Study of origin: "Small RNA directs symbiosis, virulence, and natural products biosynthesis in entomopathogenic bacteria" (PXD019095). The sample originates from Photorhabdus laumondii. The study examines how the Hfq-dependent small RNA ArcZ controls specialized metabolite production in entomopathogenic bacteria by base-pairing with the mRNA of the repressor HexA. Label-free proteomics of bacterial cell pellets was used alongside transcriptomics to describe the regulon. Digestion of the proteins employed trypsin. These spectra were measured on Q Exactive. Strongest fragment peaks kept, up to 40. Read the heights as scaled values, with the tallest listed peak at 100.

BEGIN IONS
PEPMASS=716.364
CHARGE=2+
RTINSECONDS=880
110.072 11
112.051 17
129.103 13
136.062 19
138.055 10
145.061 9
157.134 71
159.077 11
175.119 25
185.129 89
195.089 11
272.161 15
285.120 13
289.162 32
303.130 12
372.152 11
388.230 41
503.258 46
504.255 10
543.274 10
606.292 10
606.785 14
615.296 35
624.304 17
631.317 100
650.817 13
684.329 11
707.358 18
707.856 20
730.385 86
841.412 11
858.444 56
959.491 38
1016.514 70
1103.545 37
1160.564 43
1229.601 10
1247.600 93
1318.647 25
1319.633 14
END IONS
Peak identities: y1 +R = 175.119, y2 +N = 289.162, y3 +V = 388.230, y4 +D = 503.258, y5 +Q = 631.317, y6 +V = 730.385, y7 +Q = 858.444, y8 +T = 959.491, y9 +G = 1016.514, y10 +S = 1103.545, y11 +G = 1160.564, y12 +S = 1247.600, y12²⁺ = 624.304, y13 +A = 1318.647, b2 +IA = 185.129, b3 +S = 272.161, y7-NH3 = 841.412, y10-H2O²⁺ = 543.274, y12-H2O²⁺ = 615.296, y13-H2O²⁺ = 650.817, b8-H2O = 684.329, a2 = 157.134, parent-H2O²⁺ = 707.358, parent-NH3²⁺ = 707.856, internal SG = 145.061, internal AS = 159.077, internal ASGS = 303.130, y4 13C = 504.255, y13 13C = 1319.633
Candidates, best first:
1) IASGSGTQVQDVNR (0.99)
Explained intensity: 88%
Bond coverage: 13 of 13
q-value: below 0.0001
Protein's organism: Photorhabdus laumondii
Order not shown by the fragments: none